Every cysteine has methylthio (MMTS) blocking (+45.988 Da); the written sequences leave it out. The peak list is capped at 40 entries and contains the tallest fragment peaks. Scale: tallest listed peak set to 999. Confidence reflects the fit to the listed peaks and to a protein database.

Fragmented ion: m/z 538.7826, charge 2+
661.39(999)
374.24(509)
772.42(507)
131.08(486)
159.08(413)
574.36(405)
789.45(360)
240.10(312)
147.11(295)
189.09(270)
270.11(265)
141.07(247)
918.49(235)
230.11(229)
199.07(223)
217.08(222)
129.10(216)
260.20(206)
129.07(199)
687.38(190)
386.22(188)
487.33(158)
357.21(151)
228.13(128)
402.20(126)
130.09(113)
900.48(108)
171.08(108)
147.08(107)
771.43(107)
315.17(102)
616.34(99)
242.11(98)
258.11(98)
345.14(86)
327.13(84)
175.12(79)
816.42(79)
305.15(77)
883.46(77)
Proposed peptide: ASEQSSINLK [99%]
PTMs: none; Chemical formula: C44H77N13O18; Error: -0.3 ppm; Intensity explained: 86%; Bonds covered: 7 of 9; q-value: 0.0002; Measured neutral mass: 1075.551 Da; Residues whose order the peaks leave open: A1-S2, S6-I7
Identified fragments:
661.39(999) y6
374.24(509) y3
772.42(507) y7-NH3
131.08(486) a2
159.08(413) b2
574.36(405) y5
789.45(360) y7
240.10(312) EQ-H2O internal
147.11(295) y1
189.09(270) SE-CO internal
270.11(265) b3-H2O
141.07(247) b2-H2O
918.49(235) y8
230.11(229) EQ-CO internal
199.07(223) SE-H2O internal
217.08(222) SE internal
129.10(216) y1-H2O
260.20(206) y2
129.07(199) ?
687.38(190) ?
386.22(188) y7-H2O++
487.33(158) ?
357.21(151) y3-NH3
228.13(128) IN internal
402.20(126) SSIN internal
130.09(113) y1-NH3
900.48(108) y8-H2O
171.08(108) ?
147.08(107) ?
771.43(107) y7-H2O
315.17(102) SIN internal
616.34(99) ?
242.11(98) ?
258.11(98) EQ internal
345.14(86) SEQ internal
327.13(84) SEQ-H2O internal
175.12(79) ?
816.42(79) ?
305.15(77) ?
883.46(77) ?

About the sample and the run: Origin (species): Marchantia polymorpha. Protease for the digest: trypsin. Fragment spectra were generated by HCD and measured on Orbitrap Exploris 480.